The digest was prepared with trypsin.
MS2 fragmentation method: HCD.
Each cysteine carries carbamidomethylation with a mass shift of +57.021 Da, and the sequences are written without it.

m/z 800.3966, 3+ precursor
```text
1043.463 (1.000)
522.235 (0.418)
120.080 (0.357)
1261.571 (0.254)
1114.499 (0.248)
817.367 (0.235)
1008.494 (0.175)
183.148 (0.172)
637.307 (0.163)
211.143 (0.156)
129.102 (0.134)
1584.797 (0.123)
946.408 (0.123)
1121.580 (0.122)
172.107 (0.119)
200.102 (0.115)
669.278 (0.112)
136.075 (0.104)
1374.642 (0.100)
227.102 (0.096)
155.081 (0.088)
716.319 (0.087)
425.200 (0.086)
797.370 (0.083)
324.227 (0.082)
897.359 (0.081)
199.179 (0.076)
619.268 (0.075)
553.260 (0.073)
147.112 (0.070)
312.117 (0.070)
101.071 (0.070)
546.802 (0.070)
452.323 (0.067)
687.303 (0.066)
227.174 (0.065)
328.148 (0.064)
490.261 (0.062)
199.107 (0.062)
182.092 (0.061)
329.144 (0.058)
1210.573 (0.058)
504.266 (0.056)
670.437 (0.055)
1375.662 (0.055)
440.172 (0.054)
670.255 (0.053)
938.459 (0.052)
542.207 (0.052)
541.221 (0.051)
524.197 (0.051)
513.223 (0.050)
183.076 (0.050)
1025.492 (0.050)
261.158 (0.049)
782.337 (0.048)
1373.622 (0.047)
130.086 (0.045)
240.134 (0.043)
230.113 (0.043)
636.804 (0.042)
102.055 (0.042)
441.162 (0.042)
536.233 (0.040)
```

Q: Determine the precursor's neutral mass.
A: Taking the proton mass 1.00728 off the m/z and then multiplying by 3 gives 2398.168 Da.

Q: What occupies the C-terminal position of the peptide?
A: Lysine [K].

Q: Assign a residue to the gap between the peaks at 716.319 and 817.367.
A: The separation is 101.048, consistent with threonine (T) at residue mass 101.048.

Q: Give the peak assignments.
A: 147.112: y_1 | 425.200: y_3 | 553.260: y_4 | 716.319: y_5 | 817.367: y_6 | 946.408: y_7 | 1043.463: y_8 | 522.235: y_8++ | 1114.499: y_9 | 1261.571: y_10 | 1374.642: y_11 | 1584.797: y_13 | 200.102: b_2 | 329.144: b_3 | 129.102: y_1-H2O | 130.086: y_1-NH3 | 536.233: y_4-NH3 | 513.223: y_8-H2O++ | 182.092: b_2-H2O | 183.076: b_2-NH3 | 312.117: b_3-NH3 | 440.172: b_4-H2O | 441.162: b_4-NH3 | 541.221: b_5-H2O | 542.207: b_5-NH3 | 669.278: b_6-H2O | 797.370: b_7-H2O | 1008.494: b_9-NH3 | 504.266: b_9-H2O++ | 1121.580: b_10-NH3 | 101.071: a_1 | 172.107: a_2 | 183.148: int. PI-CO | 199.107: int. PE-CO | 199.179: int. II-CO | 211.143: int. PI | 227.102: int. PE | 227.174: int. II | 230.113: int. TQ | 261.158: int. IF | 324.227: int. PII | 328.148: int. PET | 452.323: int. KPII | 619.268: int. PETYQ | 782.337: int. PETYQY | 102.055: immonium E | 120.080: immonium F | 136.075: immonium Y

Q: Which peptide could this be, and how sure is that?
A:
  QAEETQKPIIFAPETYQYDK (almost certain)